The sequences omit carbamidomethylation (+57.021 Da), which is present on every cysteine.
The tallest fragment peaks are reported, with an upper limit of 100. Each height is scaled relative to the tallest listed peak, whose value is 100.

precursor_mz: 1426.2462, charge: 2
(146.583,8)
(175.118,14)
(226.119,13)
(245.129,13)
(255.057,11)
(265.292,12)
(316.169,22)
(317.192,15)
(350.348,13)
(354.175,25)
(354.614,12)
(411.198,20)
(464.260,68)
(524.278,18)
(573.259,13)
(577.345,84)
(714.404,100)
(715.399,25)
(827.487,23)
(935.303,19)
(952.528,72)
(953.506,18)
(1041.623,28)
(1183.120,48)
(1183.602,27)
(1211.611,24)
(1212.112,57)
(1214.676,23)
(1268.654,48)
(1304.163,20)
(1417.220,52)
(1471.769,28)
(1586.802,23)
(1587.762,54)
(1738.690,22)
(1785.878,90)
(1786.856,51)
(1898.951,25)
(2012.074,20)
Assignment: MLALGPQQLLAQDEEGDTLLHLFAAR as its M+1 isotope
Reliability: 50%
Next best: MLALGPQ[Deamidated]QLLAQDEEGDTLLHLFAAR (confidence 20%); MLALGPQQ[Deamidated]LLAQDEEGDTLLHLFAAR (confidence 15%)
Protein match: NF-kappa-B inhibitor delta (NFKBID, Q8NI38)
Location: 34-59
Observed mass: 2850.478 Da (M+1 peak)
Matched peaks for the leading candidate: y6 714.404; y16 1785.878; y5 577.345; b9 952.528; y4 464.260; y22 2+ iso1 1212.112; precursor-NH3 2+ 1417.220; y21 2+ 1183.120; y9 1041.623; y13 1471.769; y17 1898.951; internal PQQ 354.175; y22 2+ 1211.611; y7 827.487; y14 1586.802; b3 316.169; y18 2012.074; internal GPQQ 411.198; y3 317.192; y1 175.118; b2 245.129; internal PQ 226.119

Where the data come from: Organism: Homo sapiens. Fragmentation was carried out by HCD.